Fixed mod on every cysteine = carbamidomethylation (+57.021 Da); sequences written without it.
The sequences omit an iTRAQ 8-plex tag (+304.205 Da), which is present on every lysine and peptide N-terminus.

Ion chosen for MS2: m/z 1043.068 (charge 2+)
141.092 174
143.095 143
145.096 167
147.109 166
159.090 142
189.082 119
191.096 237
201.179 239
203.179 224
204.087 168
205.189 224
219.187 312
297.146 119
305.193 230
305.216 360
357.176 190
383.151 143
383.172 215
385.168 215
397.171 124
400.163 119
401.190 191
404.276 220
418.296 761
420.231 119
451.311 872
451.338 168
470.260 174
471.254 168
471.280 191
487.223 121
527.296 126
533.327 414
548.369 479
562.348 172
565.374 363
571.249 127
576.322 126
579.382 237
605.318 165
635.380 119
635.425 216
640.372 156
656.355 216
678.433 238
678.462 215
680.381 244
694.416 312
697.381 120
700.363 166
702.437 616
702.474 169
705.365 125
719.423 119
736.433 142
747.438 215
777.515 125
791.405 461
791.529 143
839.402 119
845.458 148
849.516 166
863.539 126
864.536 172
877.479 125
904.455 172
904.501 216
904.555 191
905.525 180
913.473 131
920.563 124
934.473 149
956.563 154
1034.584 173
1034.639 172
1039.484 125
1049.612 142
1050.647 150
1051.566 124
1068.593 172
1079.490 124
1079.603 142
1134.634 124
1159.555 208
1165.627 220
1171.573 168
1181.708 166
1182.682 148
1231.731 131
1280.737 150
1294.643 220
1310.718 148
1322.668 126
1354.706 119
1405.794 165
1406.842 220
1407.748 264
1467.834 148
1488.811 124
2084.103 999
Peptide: LDEEIFNELVQK
ID confidence: secure, 99%
Could also be: n/a
Explained intensity: 26% | Cleavages seen: 10 of 11 | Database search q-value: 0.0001 | Species: Arachis hypogaea | Precursor neutral mass: 2084.121 Da | Order taken from the database: none
Ion assignments: int NEL 357.176, b(1) 418.296, y(1) 451.311, int ELVQ 470.260, b(2) 533.327, y(2)-NH3 562.348, y(2) 579.382, y(3) 678.433, b(4) 791.405, y(4) 791.529, b(5) 904.501, y(5) 920.563, prec-NH3++ 1034.584, b(6) 1051.566, b(7) 1165.627, b(8) 1294.643, y(9)-H2O 1405.794, b(9) 1407.748, b(10)-H2O 1488.811

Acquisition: The sample was taken from Arachis hypogaea. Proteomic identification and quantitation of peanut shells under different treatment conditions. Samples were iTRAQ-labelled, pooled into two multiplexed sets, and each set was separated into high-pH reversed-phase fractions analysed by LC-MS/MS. Conditions of this sample: run type: fraction series; material: shell; extract: high-pH reversed-phase peptide fraction; itraq channels: mixed treatment conditions. The digesting enzyme was trypsin. Run on TripleTOF 5600.